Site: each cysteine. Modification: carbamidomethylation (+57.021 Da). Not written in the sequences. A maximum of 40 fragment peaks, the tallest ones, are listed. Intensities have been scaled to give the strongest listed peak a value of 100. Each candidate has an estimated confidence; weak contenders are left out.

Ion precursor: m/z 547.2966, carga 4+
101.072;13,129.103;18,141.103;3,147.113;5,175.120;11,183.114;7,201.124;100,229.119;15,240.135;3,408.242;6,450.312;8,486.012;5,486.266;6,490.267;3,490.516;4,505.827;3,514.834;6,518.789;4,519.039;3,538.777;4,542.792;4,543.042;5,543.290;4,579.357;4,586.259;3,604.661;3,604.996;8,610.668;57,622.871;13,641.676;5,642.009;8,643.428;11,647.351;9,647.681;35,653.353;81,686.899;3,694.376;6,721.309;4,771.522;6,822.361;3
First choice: DLQGRDEQSEEKKKQLVR
Chance of being right: 0.99
Chemical formula: C90H156N30O33
Mass error: +5.6 ppm
Share of listed intensity explained: 70%
Bonds covered: 10 of 17
Protein: Myosin-9 (MYH9, P35579)
Position in protein: 1572-1589
Protein's organism: Homo sapiens
Identified fragments: 175.120 -> y1, 643.428 -> y5, 771.522 -> y6, 450.312 -> y7++, 514.834 -> y8++, 579.357 -> y9++, 622.871 -> y10++, 686.899 -> y11++, 610.668 -> y15+++, 653.353 -> y16+++, 490.267 -> y16++++, 229.119 -> b2, 505.827 -> y8-H2O++, 201.124 -> a2, 542.792 -> prec-H2O++++, 543.042 -> prec-NH3++++, 101.072 -> imm(Q), 490.516 -> y16++++ isotope, 543.290 -> prec-NH3++++ isotope

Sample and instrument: The origin of the sample is Homo sapiens. enzyme=trypsin. Fragmented using HCD.